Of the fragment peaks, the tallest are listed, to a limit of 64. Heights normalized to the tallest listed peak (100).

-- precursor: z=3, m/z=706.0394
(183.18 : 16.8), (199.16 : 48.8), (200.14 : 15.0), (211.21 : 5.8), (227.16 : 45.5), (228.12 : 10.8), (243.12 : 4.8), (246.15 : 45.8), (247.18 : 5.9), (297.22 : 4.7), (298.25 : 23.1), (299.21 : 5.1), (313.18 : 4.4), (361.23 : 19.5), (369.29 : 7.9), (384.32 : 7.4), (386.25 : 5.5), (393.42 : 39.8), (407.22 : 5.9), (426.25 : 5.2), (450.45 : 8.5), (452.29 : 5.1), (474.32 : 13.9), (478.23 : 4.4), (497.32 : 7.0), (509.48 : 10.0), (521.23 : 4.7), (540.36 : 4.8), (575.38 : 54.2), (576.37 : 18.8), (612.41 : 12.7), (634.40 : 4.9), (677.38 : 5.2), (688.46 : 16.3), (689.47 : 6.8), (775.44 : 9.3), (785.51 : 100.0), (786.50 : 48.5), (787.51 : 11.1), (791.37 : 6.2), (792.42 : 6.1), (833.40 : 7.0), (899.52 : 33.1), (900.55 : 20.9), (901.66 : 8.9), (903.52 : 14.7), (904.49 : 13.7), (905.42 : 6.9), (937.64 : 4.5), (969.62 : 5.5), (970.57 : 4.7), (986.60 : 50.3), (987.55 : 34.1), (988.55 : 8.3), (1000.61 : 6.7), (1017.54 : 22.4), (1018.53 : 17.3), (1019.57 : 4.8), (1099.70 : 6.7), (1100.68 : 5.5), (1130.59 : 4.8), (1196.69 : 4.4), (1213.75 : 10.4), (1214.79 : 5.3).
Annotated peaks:
246.15,y2
361.23,y3
474.32,y4
575.38,y5
688.46,y6
785.51,y7
393.42,y7^2+
899.52,y8
450.45,y8^2+
986.60,y9
1099.70,y10
1213.75,y11
227.16,b2
298.25,b3
369.29,b4
426.25,b5
497.32,b6
612.41,b7
775.44,b8
903.52,b9
1017.54,b10
509.48,b10^2+
1130.59,b11
969.62,y9-NH3
1196.69,y11-NH3
199.16,a2
576.37,y5 iso1
689.47,y6 iso1
786.50,y7 iso1
900.55,y8 iso1
987.55,y9 iso1
1018.53,b10 iso1
1100.68,y10 iso1
1214.79,y11 iso1
Best hit: ILAAGADYQNLSNPITIDAR
How sure: 99%
Elemental formula: C92H150N26O31
Theoretical neutral mass: 2115.0960 Da
Share of listed intensity explained: 79%
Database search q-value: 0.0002
Taxon: Ruminiclostridium cellulolyticum
Precursor neutral mass: 2115.096 Da
Order not shown by the fragments: A19-R20

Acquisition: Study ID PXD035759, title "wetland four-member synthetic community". Conditions of this sample: organism: Ruminiclostridium cellulolyticum + Desulfovibrio vulgaris + Methanospirillum hungatei + Methanosaeta concilii; strain: H10 + Hildenborough + JF-1 + GP6; material: cells (quad-culture cell pellet); medium: modified VM medium with 10 g/L cellulose. Enzyme: trypsin. Fragmentation: HCD; instrument: LTQ Orbitrap Elite. Fragment masses are of low resolution, good to about 0.5 m/z.